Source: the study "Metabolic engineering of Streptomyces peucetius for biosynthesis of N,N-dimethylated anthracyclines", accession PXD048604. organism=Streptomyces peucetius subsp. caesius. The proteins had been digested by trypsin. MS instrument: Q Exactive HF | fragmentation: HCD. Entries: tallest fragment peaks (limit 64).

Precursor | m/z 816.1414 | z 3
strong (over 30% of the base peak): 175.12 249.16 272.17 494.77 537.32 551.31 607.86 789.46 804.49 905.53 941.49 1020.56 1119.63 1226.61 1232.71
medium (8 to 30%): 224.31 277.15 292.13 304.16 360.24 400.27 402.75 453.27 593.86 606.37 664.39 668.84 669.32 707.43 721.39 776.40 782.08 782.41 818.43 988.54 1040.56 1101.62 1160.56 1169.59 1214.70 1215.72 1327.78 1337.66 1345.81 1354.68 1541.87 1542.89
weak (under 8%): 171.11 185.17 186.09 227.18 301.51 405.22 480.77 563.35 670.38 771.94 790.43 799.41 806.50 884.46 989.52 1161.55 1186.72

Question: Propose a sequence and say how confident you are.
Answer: GIVHRPEAQLILVDTPGLHKPR (almost certain, 99%)

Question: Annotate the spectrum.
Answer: b2 (171.11), y1 (175.12), int. LI (227.18), y2 (272.17), y3 (400.27), y7++ (402.75), y8++ (453.27), b9++ (494.77), y4 (537.32), b10++ (551.31), b5 (563.35), b11++ (607.86), b12++ (664.39), y6 (707.43), y7 (804.49), y8 (905.53), b9 (988.54), y9 (1020.56), b10 (1101.62), y10 (1119.63), b11 (1214.70), y11 (1232.71), b12 (1327.78), y12 (1345.81), b14 (1541.87)

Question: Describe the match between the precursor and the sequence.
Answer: Referenced to the computed m/z of 816.1396, the error is +2.3 ppm.

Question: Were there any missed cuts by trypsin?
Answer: No missed sites.

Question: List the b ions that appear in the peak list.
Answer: b2, b5, b9, b10, b11, b12 and b14.

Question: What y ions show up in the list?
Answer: y1, y2, y3, y4, y6, y7, y8, y9, y10, y11 and y12.